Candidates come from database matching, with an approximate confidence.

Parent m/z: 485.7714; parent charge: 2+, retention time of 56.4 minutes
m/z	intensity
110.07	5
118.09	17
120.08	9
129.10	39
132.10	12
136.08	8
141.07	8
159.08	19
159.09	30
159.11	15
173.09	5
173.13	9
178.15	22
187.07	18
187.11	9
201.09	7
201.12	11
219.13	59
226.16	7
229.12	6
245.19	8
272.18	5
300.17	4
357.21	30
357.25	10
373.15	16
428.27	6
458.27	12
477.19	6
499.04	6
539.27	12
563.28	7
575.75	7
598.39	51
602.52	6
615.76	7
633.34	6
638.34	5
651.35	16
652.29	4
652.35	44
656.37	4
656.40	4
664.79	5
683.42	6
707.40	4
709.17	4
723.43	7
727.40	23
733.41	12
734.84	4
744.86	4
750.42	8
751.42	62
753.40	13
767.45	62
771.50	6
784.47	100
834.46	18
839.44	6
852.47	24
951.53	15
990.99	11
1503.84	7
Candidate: GEWIKPGAI
Match probability: 95%
Could also be: n/a
Modifications: none
Chemical formula: C46H71N11O12
Backbone bonds with an ion: 4 of 8
Protein match: C-1-tetrahydrofolate synthase, cytoplasmic (MTHFD1, P11586)
Measured neutral mass: 969.528 Da
Peak labels: y1 at 132.10, a2 at 159.08, immonium W at 159.09, b2 at 187.07, y4 at 357.21, b3 at 373.15, internal WIK at 428.27, y6 at 598.39, y7-NH3 at 767.45, y7 at 784.47, b8 at 839.44

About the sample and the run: Species of origin: Homo sapiens. Conditions of this sample: strain: ECN90 beta-cell line; material: pancreatic beta cells; treatment: interferon-alpha; fraction: even HPLC fractions pool. The peptides were analyzed without enzymatic digestion. Tandem mass spectra were obtained on Q Exactive HF.